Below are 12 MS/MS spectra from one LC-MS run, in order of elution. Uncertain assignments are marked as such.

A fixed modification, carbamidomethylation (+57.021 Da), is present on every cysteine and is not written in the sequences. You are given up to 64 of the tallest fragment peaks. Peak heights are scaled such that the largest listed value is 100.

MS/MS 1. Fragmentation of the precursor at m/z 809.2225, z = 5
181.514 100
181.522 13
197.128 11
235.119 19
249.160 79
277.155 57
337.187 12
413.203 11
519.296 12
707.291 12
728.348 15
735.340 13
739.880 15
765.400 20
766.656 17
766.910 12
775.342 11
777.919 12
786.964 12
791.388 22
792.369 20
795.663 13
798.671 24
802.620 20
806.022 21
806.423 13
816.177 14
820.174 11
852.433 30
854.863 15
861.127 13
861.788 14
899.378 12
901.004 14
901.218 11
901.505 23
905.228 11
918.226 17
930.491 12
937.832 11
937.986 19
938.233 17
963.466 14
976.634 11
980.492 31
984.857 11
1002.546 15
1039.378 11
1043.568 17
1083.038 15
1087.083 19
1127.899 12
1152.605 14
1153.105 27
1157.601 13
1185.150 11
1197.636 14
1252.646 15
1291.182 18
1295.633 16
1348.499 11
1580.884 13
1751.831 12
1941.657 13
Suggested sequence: IYMSGDLPEGNVRPKDKELVAPVAPVGTQQSVM[Oxidation]MQIK
Probability correct: 55%
Competing matches: other (45%)
Neutral mass: 4041.076 Da
Interpreted peaks:
| m/z | ion |
|---|---|
| 249.16 | a(2) |
| 277.16 | b(2) |
| 519.30 | y(4) |
| 765.40 | y(6) |
| 852.43 | y(7) |
| 963.47 | y(8)-NH3 |
| 980.49 | y(8) |

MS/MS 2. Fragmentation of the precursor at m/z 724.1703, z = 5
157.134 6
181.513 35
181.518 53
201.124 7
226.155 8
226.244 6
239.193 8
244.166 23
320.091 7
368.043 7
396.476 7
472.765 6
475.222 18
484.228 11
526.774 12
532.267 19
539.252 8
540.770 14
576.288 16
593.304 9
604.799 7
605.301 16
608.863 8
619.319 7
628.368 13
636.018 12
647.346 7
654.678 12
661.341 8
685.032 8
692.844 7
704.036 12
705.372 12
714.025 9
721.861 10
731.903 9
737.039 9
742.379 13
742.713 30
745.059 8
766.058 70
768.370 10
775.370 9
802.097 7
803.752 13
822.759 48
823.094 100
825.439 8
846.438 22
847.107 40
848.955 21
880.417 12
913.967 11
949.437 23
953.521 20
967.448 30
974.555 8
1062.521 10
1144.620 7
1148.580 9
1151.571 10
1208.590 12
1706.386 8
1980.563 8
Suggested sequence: LAHAEATGESLAGIADGM[Oxidation]PLPHAPLCVGVHSPTVPK
Probability correct: 90%
Precursor error: -0.7 ppm
Protein's organism: Chlamydomonas reinhardtii
Neutral mass: 3615.815 Da
Interpreted peaks:
| m/z | ion |
|---|---|
| 157.13 | a(2) |
| 201.12 | SL internal |
| 226.16 | y(2)-H2O |
| 244.17 | y(2) |
| 320.09 | DGM[Oxidation] internal |
| 475.22 | b(10)-H2O^2 |
| 484.23 | b(10)^2 |
| 540.77 | b(11)^2 |
| 576.29 | b(12)^2 |
| 593.30 | b(6) |
| 604.80 | b(13)^2 |
| 628.37 | y(6) |
| 636.02 | y(18)^3 |
| 661.34 | b(14)^2 |
| 685.03 | y(19)^3 |
| 704.04 | y(20)^3 |
| 742.38 | y(21)^3 |
| 742.71 | y(21)^3 isotope |
| 766.06 | y(22)^3 |
| 803.75 | y(23)^3 |
| 822.76 | y(24)^3 |
| 823.09 | y(24)^3 isotope |
| 846.44 | y(25)^3 |
| 880.42 | b(9) |
| 949.44 | b(10)-H2O |
| 953.52 | y(18)^2 |
| 967.45 | b(10) |
| 1062.52 | b(11)-H2O |
| 1148.58 | y(22)^2 |
| 1151.57 | b(12) |
| 1208.59 | b(13) |

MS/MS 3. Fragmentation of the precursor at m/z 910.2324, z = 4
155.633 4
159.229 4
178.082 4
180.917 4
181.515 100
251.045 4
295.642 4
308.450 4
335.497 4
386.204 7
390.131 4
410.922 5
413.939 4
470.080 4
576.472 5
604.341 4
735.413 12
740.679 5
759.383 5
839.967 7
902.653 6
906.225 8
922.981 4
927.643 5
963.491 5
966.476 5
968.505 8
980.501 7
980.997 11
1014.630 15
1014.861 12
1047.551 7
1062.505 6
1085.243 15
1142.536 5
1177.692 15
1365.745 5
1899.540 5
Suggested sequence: AGVSAIVHPGGSLRDQDAIDVCNKYGVVLLTTGVR
Probability correct: 60%
Competing matches: other (40%)
Neutral mass: 3636.900 Da
Interpreted peaks:
| m/z | ion |
|---|---|
| 386.20 | b(5) |
| 735.41 | b(8) |
| 839.97 | y(15)^2 |
| 922.98 | b(19)^2 |
| 968.51 | y(27)^3 |
| 980.50 | b(20)^2 |
| 981.00 | b(20)^2 isotope |
| 1014.63 | y(10) |
| 1177.69 | y(11) |

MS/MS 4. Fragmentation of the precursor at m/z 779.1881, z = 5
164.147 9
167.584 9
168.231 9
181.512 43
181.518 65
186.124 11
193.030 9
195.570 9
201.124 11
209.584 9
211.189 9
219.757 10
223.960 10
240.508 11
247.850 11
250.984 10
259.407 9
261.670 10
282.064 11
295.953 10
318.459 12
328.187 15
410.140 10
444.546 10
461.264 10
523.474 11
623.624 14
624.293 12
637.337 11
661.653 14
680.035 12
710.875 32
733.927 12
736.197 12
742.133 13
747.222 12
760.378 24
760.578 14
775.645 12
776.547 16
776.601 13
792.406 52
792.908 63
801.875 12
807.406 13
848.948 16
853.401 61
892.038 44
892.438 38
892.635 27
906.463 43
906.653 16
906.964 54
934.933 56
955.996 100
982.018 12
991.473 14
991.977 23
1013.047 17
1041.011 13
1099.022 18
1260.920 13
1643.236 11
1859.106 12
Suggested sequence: LRMNGDKPYVTDNSNYIVDLYFQTPIKDSQAASK
Probability correct: 90%
Precursor error: -2.8 ppm
Protein's organism: Chlamydomonas reinhardtii
Neutral mass: 3890.904 Da
Interpreted peaks:
| m/z | ion |
|---|---|
| 328.19 | IVD internal |
| 623.62 | b(16)^3 |
| 637.34 | y(12)^2 |
| 710.88 | y(13)^2 |
| 792.41 | y(14)^2 |
| 792.91 | y(14)^2 isotope |
| 848.95 | y(15)^2 |
| 853.40 | b(15)^2 |
| 906.46 | y(16)^2 |
| 906.96 | y(16)^2 isotope |
| 934.93 | b(16)^2 |
| 956.00 | y(17)^2 |
| 991.47 | b(17)^2 |
| 991.98 | b(17)^2 isotope |
| 1041.01 | b(18)^2 |

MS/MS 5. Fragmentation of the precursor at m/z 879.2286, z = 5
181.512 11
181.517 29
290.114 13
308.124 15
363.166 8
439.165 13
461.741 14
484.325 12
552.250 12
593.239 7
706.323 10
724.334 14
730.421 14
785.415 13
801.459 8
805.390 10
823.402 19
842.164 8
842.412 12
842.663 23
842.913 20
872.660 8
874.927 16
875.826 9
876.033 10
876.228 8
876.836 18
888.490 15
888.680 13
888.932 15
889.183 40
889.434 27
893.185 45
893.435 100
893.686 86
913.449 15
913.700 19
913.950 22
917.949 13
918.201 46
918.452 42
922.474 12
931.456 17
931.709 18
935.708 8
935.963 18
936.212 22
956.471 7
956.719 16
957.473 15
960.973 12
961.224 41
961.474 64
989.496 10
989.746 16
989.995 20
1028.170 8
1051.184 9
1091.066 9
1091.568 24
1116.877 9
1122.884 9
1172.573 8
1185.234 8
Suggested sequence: GSYMITAVGFGSAACINKELVEEAHPYCTTIVHDADLVPR
Probability correct: 60%
Competing matches: other (40%)
Neutral mass: 4391.107 Da
Interpreted peaks:
| m/z | ion |
|---|---|
| 290.11 | b(3)-H2O |
| 308.12 | b(3) |
| 439.17 | b(4) |
| 461.74 | y(8)^2 |
| 484.33 | y(4) |
| 552.25 | b(5) |
| 706.32 | b(7)-H2O |
| 724.33 | b(7) |
| 785.42 | y(7) |
| 805.39 | b(8)-H2O |
| 823.40 | b(8) |
| 875.83 | precursor-NH3^5 |
| 876.03 | precursor-NH3^5 isotope |
| 876.23 | precursor-NH3^5 2nd isotope |
| 922.47 | y(8) |

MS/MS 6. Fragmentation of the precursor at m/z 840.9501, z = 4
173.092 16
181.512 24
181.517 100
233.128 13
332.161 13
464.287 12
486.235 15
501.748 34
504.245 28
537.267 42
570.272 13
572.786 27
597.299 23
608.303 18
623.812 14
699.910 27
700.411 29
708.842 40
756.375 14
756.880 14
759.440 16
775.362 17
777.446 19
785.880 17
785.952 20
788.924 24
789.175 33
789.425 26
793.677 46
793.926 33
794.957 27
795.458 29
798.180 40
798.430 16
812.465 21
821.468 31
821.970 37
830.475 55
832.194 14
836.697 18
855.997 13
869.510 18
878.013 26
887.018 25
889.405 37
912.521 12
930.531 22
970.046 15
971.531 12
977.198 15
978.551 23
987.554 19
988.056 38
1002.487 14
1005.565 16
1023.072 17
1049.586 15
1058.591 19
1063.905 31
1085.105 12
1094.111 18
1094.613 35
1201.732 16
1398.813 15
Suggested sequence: ATPYAGTDAVNIAAANSLAATTNPLKAGSLAFVAK
Probability correct: 90%
Precursor error: -0.4 ppm
Neutral mass: 3359.771 Da
Interpreted peaks:
| m/z | ion |
|---|---|
| 173.09 | b(2) |
| 332.16 | PYA internal |
| 464.29 | y(4) |
| 486.24 | b(5)-H2O |
| 504.25 | b(5) |
| 699.91 | y(14)-H2O^2 |
| 700.41 | y(14)-H2O^2 isotope |
| 759.44 | y(15)^2 |
| 785.95 | y(16)-H2O^2 |
| 794.96 | y(16)^2 |
| 795.46 | y(16)^2 isotope |
| 821.47 | y(17)-H2O^2 |
| 821.97 | y(17)-H2O^2 isotope |
| 830.48 | y(17)^2 |
| 836.70 | precursor-NH3^4 |
| 878.01 | y(18)-H2O^2 |
| 887.02 | y(18)^2 |
| 930.53 | y(19)^2 |
| 978.55 | y(20)-H2O^2 |
| 987.55 | y(20)^2 |
| 988.06 | y(20)^2 isotope |
| 1023.07 | y(21)^2 |
| 1049.59 | y(22)-H2O^2 |
| 1058.59 | y(22)^2 |
| 1085.11 | y(23)-H2O^2 |
| 1094.11 | y(23)^2 |
| 1094.61 | y(23)^2 isotope |
| 1201.73 | y(12) |
| 1398.81 | y(14)-H2O |

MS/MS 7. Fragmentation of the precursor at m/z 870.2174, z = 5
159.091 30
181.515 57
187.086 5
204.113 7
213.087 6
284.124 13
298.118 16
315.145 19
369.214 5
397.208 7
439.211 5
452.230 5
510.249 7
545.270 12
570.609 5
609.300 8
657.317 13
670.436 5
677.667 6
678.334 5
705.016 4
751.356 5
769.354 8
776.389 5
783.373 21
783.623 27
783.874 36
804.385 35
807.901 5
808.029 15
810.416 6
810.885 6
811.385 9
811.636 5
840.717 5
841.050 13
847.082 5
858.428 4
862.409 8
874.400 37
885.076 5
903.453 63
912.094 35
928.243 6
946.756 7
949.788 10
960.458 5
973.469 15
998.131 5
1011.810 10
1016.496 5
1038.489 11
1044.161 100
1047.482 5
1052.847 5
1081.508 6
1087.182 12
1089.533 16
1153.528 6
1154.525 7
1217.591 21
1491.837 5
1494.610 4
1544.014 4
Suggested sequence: AVHMAFFVWQPDAIITVDCDDDINRLCLAERPNMASR
Probability correct: 90%
Precursor error: +0.3 ppm
Protein's organism: Chlamydomonas reinhardtii
Neutral mass: 4346.051 Da
Interpreted peaks:
| m/z | ion |
|---|---|
| 159.09 | immonium W |
| 213.09 | PD internal |
| 284.12 | PDA internal |
| 315.15 | WQ internal |
| 397.21 | PDAI internal |
| 439.21 | b(4) |
| 452.23 | b(8)^2 |
| 510.25 | b(5) |
| 545.27 | b(9)^2 |
| 609.30 | b(10)^2 |
| 657.32 | b(6) |
| 677.67 | y(17)^3 |
| 769.35 | y(19)^3 |
| 776.39 | a(7) |
| 804.39 | b(7) |
| 840.72 | y(21)^3 |
| 841.05 | y(21)^3 isotope |
| 874.40 | y(22)^3 |
| 903.45 | b(8) |
| 912.09 | y(23)^3 |
| 949.79 | y(24)^3 |
| 973.47 | y(25)^3 |
| 1011.81 | y(26)^3 |
| 1044.16 | y(27)^3 |
| 1089.53 | b(9) |
| 1153.53 | y(19)^2 |
| 1217.59 | b(10) |

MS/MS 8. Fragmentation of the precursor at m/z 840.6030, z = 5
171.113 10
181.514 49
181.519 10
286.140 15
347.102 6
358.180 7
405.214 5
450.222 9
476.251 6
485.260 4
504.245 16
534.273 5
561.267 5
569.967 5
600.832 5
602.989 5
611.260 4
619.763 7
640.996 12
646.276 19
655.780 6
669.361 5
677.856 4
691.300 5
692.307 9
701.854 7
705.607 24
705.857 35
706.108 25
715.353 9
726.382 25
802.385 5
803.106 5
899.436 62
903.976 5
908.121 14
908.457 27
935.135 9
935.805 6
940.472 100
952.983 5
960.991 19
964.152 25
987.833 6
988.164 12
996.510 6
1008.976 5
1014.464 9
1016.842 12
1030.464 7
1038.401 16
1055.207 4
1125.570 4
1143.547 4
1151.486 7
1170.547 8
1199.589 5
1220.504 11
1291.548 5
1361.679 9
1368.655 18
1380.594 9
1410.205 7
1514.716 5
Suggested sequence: GLDFAGMCADLSAAPPGAVLLLHACAHNPTGVDPSPEQWR
Probability correct: 90%
Precursor error: -0.9 ppm
Protein's organism: Chlamydomonas reinhardtii
Neutral mass: 4197.979 Da
Interpreted peaks:
| m/z | ion |
|---|---|
| 171.11 | b(2) |
| 286.14 | b(3) |
| 347.10 | CAD internal |
| 358.18 | y(5)^2 |
| 450.22 | y(7)^2 |
| 476.25 | a(5) |
| 504.25 | b(5) |
| 561.27 | b(6) |
| 692.31 | b(7) |
| 715.35 | y(5) |
| 802.39 | y(6) |
| 899.44 | y(7) |
| 908.12 | y(25)^3 |
| 908.46 | y(25)^3 isotope |
| 940.47 | y(26)^3 |
| 964.15 | y(27)^3 |
| 987.83 | y(28)^3 |
| 988.16 | y(28)^3 isotope |
| 1014.46 | y(8) |
| 1016.84 | y(29)^3 |
| 1038.40 | b(10) |
| 1151.49 | b(11) |
| 1170.55 | y(10) |
| 1199.59 | y(21)^2 |
| 1220.50 | b(12)-H2O |
| 1291.55 | b(13)-H2O |
| 1361.68 | y(25)^2 |
| 1368.66 | y(12) |
| 1380.59 | b(14) |
| 1410.21 | y(26)^2 |

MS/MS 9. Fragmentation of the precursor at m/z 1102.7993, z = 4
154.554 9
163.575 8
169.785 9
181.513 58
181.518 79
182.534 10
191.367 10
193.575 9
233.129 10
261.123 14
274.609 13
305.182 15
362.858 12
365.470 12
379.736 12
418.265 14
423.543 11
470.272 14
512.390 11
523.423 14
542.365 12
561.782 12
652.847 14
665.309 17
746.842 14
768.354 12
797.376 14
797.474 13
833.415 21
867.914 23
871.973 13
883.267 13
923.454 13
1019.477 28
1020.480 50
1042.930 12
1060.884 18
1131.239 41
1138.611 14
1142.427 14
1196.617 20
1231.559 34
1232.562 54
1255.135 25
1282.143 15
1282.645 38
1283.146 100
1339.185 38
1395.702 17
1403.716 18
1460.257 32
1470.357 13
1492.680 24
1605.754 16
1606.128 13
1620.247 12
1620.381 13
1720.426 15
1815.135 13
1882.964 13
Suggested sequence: ARLEYAEGEPDPYLQLGDDDSEIEDFTLRPTDLIILSAK
Probability correct: 60%
Competing matches: other (40%)
Neutral mass: 4407.168 Da
Interpreted peaks:
| m/z | ion |
|---|---|
| 305.18 | y(3) |
| 418.27 | y(4) |
| 470.27 | b(4) |
| 833.42 | b(7) |
| 923.45 | b(16)^2 |
| 1019.48 | b(9) |
| 1138.61 | y(20)^2 |
| 1231.56 | b(11) |
| 1282.14 | y(23)^2 |
| 1282.65 | y(23)^2 isotope |
| 1283.15 | y(23)^2 2nd isotope |

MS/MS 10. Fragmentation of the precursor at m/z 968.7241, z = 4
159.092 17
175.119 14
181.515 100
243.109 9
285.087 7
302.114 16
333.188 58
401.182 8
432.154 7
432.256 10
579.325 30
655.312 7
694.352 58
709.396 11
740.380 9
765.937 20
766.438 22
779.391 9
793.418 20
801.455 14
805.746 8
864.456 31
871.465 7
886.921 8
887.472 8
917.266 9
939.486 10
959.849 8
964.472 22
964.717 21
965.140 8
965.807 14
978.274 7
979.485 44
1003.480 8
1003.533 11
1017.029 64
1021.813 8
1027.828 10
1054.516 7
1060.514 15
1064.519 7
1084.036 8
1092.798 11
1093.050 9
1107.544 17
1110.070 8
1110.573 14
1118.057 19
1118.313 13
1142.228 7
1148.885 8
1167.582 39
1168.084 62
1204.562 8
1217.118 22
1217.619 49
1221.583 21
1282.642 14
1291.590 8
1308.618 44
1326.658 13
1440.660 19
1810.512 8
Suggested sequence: KIALSPEDRFFLLACDGVWDVMSNQDAVDFVSAR
Probability correct: 99%
Precursor error: -0.9 ppm
Protein's organism: Chlamydomonas reinhardtii
Neutral mass: 3870.867 Da
Interpreted peaks:
| m/z | ion |
|---|---|
| 159.09 | immonium W |
| 175.12 | y(1) |
| 243.11 | NQ internal |
| 302.11 | WD internal |
| 333.19 | y(3) |
| 401.18 | VWD internal |
| 432.15 | CDGV internal |
| 432.26 | y(4) |
| 579.33 | y(5) |
| 694.35 | y(6) |
| 709.40 | b(12)^2 |
| 740.38 | b(19)^3 |
| 765.94 | b(13)^2 |
| 766.44 | b(13)^2 isotope |
| 793.42 | y(7) |
| 801.46 | b(14)^2 |
| 864.46 | y(8) |
| 964.47 | precursor-NH3^4 |
| 964.72 | precursor-NH3^4 isotope |
| 965.14 | b(25)^3 |
| 979.49 | y(9) |
| 1003.48 | b(26)^3 |
| 1017.03 | b(18)^2 |
| 1107.54 | y(10) |
| 1110.07 | b(19)^2 |
| 1110.57 | b(19)^2 isotope |
| 1167.58 | b(20)^2 |
| 1168.08 | b(20)^2 isotope |
| 1204.56 | y(11)-NH3 |
| 1217.12 | b(21)^2 |
| 1217.62 | b(21)^2 isotope |
| 1221.58 | y(11) |
| 1282.64 | b(22)^2 |
| 1291.59 | y(12)-NH3 |
| 1308.62 | y(12) |

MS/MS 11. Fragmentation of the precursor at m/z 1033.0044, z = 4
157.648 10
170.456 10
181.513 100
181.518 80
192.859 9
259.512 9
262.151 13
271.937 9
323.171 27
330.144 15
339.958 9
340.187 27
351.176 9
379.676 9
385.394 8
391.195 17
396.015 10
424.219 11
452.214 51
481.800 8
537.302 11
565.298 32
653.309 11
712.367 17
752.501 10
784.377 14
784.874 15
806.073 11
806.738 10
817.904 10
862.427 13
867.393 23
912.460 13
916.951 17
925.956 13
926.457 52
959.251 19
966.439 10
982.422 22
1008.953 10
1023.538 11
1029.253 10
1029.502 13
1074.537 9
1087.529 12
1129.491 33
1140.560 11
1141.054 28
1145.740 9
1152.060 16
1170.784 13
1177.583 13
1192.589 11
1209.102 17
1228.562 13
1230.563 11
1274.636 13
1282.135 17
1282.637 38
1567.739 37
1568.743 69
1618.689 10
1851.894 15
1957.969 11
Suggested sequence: QFAAQDVAELVHGEGVAQPPQELFPLEVFDNTNFESR
Probability correct: 60%
Competing matches: other (40%)
Neutral mass: 4127.988 Da
Interpreted peaks:
| m/z | ion |
|---|---|
| 262.15 | y(2) |
| 330.14 | b(3)-NH3 |
| 391.20 | y(3) |
| 784.38 | y(13)^2 |
| 784.87 | y(13)^2 isotope |
| 867.39 | y(7) |
| 916.95 | b(18)-H2O^2 |
| 925.96 | b(18)^2 |
| 982.42 | y(8) |
| 1129.49 | y(9) |
| 1228.56 | y(10) |
| 1567.74 | y(13) |
| 1568.74 | y(13) isotope |

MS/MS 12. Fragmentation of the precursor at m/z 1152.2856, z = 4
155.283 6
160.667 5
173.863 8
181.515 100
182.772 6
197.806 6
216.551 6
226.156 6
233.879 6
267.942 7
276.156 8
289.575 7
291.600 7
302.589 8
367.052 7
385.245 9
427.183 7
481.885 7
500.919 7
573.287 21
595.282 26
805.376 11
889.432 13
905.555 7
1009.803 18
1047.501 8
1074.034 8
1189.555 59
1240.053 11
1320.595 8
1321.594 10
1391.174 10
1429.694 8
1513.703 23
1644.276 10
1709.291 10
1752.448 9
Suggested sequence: LTGLYPEDPKDAAFADMVVFHVTDFMDLFMPTWTMPAEEK
Probability correct: 60%
Competing matches: other (40%)
Neutral mass: 4605.113 Da
Interpreted peaks:
| m/z | ion |
|---|---|
| 276.16 | y(2) |
| 385.25 | b(4) |
| 427.18 | PAEE internal |
| 573.29 | y(5) |
| 595.28 | y(10)^2 |
| 805.38 | y(7) |
| 889.43 | b(8) |
| 1189.56 | y(10) |
| 1320.60 | y(11) |
| 1321.59 | y(11) isotope |
| 1513.70 | b(27)^2 |
| 1709.29 | b(30)^2 |

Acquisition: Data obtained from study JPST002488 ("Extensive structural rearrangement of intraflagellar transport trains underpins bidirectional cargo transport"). The sample was obtained from Chlamydomonas reinhardtii. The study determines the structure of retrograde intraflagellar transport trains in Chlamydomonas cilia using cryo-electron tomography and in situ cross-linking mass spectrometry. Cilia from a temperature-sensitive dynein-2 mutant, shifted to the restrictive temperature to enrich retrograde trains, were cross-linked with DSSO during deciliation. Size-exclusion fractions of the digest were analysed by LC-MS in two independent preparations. Experimental condition: strain: CC-4422 (dhc1b-3, mt+); genotype: dhc1b-3 temperature-sensitive dynein-2 heavy chain mutant; material: cilia; treatment: 34 °C for 10 hours, in situ DSSO cross-linking; medium: Tris-acetate-phosphate (TAP); extract: DSSO cross-linked peptides, size exclusion chromatography fraction; fraction: SEC B2. Digestion was done with trypsin. Tandem mass spectra were obtained on Orbitrap Eclipse.